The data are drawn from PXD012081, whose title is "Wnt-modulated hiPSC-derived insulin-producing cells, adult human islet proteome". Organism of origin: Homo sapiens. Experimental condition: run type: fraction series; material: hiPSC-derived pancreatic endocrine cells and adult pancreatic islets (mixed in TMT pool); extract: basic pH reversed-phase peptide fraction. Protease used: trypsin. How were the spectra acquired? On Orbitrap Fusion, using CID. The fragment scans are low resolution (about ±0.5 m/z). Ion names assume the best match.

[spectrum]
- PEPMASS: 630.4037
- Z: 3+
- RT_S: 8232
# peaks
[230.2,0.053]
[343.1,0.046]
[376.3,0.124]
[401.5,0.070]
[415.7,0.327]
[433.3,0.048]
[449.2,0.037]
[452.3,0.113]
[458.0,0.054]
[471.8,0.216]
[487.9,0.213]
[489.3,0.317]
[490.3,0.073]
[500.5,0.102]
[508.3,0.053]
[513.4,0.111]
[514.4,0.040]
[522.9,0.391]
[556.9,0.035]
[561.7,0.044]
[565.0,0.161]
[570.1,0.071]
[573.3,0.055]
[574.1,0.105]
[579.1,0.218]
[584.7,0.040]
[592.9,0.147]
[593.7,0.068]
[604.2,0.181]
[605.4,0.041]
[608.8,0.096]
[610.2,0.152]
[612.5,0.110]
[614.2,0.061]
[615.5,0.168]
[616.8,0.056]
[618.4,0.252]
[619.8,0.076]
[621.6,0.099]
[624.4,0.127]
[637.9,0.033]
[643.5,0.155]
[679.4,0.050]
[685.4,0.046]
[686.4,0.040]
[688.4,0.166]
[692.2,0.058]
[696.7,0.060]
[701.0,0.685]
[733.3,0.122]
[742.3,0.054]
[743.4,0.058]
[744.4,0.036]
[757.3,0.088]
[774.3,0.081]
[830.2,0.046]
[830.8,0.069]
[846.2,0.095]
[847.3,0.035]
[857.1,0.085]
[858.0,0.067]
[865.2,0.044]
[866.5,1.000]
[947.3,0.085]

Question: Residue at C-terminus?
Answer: The residue is lysine (K).

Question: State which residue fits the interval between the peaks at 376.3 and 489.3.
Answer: Delta = 113.0; match: leucine or isoleucine (L/I) (residue mass 113.1).

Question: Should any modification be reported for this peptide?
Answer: Yes. What should be reported: a TMT 6/10/11-plex tag on the N-terminus, a TMT 6/10/11-plex tag on K2 and a TMT 6/10/11-plex tag on K10.

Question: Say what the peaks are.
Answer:
* 343.1 = b1
* 376.3 = y1
* 415.7 = b3^2
* 471.8 = b4^2
* 489.3 = y2
* 490.3 = y2 iso1
* 513.4 = b5-H2O^2
* 579.1 = b6^2
* 604.2 = y3
* 605.4 = y3 iso1
* 624.4 = p-H2O^3
* 643.5 = b7^2
* 701.0 = b8^2
* 733.3 = y4
* 757.3 = b9^2
* 774.3 = y9^2

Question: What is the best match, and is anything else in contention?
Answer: [+229.1629]-LK[+229.1629]ELTLEDLK[+229.1629], 99%

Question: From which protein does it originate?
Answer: Monocyte differentiation antigen CD14 (CD14, P08571), residues 118 to 127.